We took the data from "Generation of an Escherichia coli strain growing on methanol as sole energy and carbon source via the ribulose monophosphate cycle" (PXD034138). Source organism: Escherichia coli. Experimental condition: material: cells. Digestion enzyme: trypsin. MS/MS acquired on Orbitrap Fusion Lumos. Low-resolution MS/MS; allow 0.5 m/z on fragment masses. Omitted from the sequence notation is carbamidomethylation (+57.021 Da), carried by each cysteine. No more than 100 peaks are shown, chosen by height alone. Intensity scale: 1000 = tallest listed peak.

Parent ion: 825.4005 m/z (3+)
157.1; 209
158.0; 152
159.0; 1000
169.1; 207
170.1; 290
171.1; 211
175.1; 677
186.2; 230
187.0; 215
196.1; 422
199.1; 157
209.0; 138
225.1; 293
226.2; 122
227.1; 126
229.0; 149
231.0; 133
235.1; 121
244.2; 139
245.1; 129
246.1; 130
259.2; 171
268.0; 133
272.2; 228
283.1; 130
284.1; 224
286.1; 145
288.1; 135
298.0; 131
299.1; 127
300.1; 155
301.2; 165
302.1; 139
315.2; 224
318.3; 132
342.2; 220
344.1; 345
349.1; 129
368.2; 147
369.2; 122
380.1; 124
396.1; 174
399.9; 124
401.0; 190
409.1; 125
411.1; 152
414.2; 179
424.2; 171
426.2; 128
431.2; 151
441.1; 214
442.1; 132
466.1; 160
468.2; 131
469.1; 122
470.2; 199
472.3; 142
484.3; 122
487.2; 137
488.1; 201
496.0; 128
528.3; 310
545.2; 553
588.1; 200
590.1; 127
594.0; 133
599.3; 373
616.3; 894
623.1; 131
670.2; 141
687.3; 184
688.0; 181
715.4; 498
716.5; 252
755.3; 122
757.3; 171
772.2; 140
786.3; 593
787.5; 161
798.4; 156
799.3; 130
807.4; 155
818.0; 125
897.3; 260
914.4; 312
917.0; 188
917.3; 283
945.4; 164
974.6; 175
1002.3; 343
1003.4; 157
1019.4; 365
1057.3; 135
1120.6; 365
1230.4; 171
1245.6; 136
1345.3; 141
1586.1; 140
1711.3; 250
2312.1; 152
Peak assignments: y1-H2O (157.1), immonium W (159.0), y1 (175.1), b4++ (244.2), y2-NH3 (344.1), y3-NH3 (431.2), b4-NH3 (470.2), b4 (487.2), y4-NH3 (528.3), y4 (545.2), b5-NH3 or y5-NH3 (599.3), y5 or b5 (616.3), a6 (687.3), b12++ (688.0), y6 or b6 (715.4), y7 (786.3), y7 13C (787.5), b7-H2O (798.4), y8 (914.4), b8 (945.4), b9 (1002.3), b9 13C (1003.4), b11 (1245.6)
Assignment: RLGCEVTEGKDEWQAVAPSWR, probability 99%
Modifications: only the fixed ones
Chemical formula: C107H164N32O34S
Error: -0.5 ppm
Intensity explained: 37%
Bond coverage: 9 of 20
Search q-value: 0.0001
Taxon: Escherichia coli
Neutral mass: 2473.180 Da
Residues the ladder does not order: R1-C4, E5-E8, K10-D11, A15-A17, P18-W20